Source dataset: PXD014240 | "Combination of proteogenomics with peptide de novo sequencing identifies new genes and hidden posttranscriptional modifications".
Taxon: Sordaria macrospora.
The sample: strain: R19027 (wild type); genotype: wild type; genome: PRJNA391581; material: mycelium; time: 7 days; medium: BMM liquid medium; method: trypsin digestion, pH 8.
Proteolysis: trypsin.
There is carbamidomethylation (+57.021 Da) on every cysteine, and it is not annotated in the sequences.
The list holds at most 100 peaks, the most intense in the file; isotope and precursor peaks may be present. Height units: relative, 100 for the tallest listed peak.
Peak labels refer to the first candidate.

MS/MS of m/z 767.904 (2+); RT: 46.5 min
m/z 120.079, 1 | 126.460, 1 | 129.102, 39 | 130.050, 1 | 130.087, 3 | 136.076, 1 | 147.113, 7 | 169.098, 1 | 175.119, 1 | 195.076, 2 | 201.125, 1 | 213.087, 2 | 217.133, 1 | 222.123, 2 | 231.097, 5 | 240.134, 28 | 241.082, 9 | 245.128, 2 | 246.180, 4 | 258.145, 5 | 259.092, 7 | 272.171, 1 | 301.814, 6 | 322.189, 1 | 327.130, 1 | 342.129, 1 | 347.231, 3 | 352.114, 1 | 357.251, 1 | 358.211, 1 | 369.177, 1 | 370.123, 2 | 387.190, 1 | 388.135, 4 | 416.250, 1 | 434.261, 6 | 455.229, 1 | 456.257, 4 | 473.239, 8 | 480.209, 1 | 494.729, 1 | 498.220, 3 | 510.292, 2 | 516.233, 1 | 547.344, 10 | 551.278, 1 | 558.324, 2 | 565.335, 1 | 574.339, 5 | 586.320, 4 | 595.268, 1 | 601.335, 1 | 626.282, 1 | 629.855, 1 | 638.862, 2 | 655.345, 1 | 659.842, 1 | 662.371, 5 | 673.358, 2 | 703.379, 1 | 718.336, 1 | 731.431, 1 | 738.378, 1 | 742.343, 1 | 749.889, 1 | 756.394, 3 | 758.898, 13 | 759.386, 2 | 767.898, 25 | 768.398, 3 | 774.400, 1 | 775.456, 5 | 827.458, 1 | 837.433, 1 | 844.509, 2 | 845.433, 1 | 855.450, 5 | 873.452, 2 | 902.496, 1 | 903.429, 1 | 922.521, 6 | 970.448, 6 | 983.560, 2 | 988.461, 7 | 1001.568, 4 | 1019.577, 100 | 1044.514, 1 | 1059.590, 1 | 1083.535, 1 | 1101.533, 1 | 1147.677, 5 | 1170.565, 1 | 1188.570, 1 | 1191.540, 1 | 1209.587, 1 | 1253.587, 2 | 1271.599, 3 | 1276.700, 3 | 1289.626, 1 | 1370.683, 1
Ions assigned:
1019.577  y9
129.102  y1-H2O
240.134  int EK-H2O
767.898  p++
758.898  p-H2O++
547.344  y5
241.082  b2-H2O
473.239  int PFLD
259.092  b2
147.113  y1
988.461  b8
434.261  y4
922.521  y8
970.448  b8-H2O
574.339  y10++
231.097  a2
662.371  y6
775.456  y7
258.145  int EK
1147.677  y10
388.135  b3
1001.568  y9-H2O
246.180  y2
586.320  int PFLDI
130.087  y1-NH3
768.398  p++ M+1
347.231  y3
498.220  b4-H2O
510.292  y9++
370.123  b3-H2O
759.386  p-NH3++
673.358  int PFLDIS
638.862  y11++
245.128  int PF
358.211  int PFL
120.079  Imm-F
1170.565  b10-H2O
1370.683  b12-H2O
703.379  y12++
1188.570  b10
1289.626  b11
516.233  b4
742.343  b6-H2O
1083.535  b9-H2O
217.133  int PF-CO
201.125  int IS
369.177  int EEK-H2O
416.250  y4-H2O
595.268  b5-H2O
565.335  y10-H2O++
629.855  y11-H2O++
551.278  b9++
387.190  int EEK
494.729  b8++
Proposed sequence: EEEKPFLDISTVK
Estimated probability: 99%
Theoretical neutral mass: 1533.7926 Da | Matched intensity: 85% | Bond coverage: 12 of 12 | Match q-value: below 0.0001